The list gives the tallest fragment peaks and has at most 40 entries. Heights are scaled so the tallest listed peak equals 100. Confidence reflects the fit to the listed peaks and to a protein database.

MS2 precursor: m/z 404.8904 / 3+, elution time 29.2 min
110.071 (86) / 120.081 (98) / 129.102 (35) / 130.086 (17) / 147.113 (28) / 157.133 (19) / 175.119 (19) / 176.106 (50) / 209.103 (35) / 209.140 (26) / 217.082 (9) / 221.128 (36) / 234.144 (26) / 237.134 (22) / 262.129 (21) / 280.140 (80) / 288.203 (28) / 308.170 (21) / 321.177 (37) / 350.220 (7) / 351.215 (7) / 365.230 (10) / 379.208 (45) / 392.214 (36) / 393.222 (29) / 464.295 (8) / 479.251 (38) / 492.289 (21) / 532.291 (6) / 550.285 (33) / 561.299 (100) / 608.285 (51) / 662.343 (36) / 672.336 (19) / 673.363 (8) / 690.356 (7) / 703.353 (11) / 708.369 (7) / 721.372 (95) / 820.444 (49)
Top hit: IAAHVISEASSK [99%]
Calculated monoisotopic mass: 1211.6510 Da
Precursor mass error: -1.3 ppm
Species: Homo sapiens
Observed mass: 1211.649 Da
Order not fixed by the main ion series: S7-E8
Ion assignments: y7 721.372, imm H 110.071, int AAH 280.140, y6 608.285, y8 820.444, int AAHV 379.208, y9²⁺ 479.251, y3 321.177, y4 392.214, y1-H2O 129.102, int AH 209.103, y11²⁺ 550.285, b4 393.222, y1 147.113, y2 234.144, int HV-CO 209.140, int HV 237.134, int AHV 308.170, b5 492.289, a2 157.133, y1-NH3 130.086, y7-H2O 703.353, a4 365.230, int SE 217.082, a5 464.295, int HVI 350.220

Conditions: The sample originates from Homo sapiens. Which fragmentation method? HCD.